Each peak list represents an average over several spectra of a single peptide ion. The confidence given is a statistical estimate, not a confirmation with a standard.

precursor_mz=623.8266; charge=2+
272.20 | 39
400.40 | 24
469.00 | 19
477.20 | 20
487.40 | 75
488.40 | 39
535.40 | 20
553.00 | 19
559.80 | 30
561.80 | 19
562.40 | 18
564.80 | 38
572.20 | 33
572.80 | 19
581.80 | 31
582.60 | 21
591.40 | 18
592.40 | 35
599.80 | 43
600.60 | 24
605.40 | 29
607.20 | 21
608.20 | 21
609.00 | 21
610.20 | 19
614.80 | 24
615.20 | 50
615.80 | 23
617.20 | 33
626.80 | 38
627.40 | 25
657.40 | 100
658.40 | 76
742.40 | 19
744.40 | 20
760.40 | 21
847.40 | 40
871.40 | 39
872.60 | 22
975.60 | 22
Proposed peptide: M[+15.9949]LDTIGISQPR (very strong, 99%)
Elemental formula: C52H91N15O18S | Theoretical neutral mass: 1245.6387 Da | Bonds covered: 6 of 10
Peaks accounted for: 272.20 [y2] | 400.40 [y3] | 487.40 [y4] | 657.40 [y6] | 871.40 [y8] | 477.20 [b4] | 760.40 [b7] | 847.40 [b8] | 975.60 [b9] | 742.40 [b7-H2O] | 562.40 [a5] | 615.20 [precursor-H2O^2+] | 872.60 [y8 isotope]

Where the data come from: Sampled organism(s): Danio rerio. Ions fragmented via CID. MS2 resolution: low (0.5 m/z tolerance).